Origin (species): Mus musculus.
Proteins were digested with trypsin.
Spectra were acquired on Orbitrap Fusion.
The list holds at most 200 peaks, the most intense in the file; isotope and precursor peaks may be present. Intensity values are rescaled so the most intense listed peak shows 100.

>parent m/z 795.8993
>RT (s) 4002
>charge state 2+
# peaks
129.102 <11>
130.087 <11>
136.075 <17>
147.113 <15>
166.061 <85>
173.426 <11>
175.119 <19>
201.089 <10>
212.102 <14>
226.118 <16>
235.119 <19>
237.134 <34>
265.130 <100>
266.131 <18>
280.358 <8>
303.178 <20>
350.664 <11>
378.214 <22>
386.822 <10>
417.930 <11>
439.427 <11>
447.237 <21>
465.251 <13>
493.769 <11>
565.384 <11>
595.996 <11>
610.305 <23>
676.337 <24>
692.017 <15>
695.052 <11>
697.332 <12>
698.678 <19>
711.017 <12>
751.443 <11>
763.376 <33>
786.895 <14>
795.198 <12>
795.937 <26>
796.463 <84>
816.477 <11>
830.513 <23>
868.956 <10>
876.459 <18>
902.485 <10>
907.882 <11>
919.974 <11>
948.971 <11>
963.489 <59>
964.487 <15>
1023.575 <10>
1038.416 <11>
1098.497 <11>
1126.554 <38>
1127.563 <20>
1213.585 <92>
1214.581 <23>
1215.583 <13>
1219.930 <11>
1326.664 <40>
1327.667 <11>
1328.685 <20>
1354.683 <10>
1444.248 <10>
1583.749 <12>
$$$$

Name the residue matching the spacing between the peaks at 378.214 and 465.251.
The match is serine (S): gap 87.037, residue mass 87.032.

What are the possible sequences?
(+27.99)-HVISYSLSPFEQR (very likely, 90%)

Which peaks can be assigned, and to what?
{"136.075": "imm(Y)", "166.061": "b1+", "175.119": "y1+", "237.134": "a2+", "265.130": "b2+", "266.131": "b2+ isotope", "303.178": "y2+", "378.214": "b3+", "447.237": "b4-H2O+", "465.251": "b4+", "610.305": "b5-H2O+", "676.337": "y5+", "697.332": "b6-H2O+", "763.376": "y6+", "786.895": "p-H2O++", "876.459": "y7+", "963.489": "y8+", "964.487": "y8+ isotope", "1126.554": "y9+", "1127.563": "y9+ isotope", "1213.585": "y10+", "1214.581": "y10+ isotope", "1215.583": "y10+ 2nd isotope", "1326.664": "y11+", "1327.667": "y11+ isotope"}

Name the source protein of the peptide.
Cytochrome b-c1 complex subunit 8 (Uqcrq, Q9CQ69), residues 13 to 25.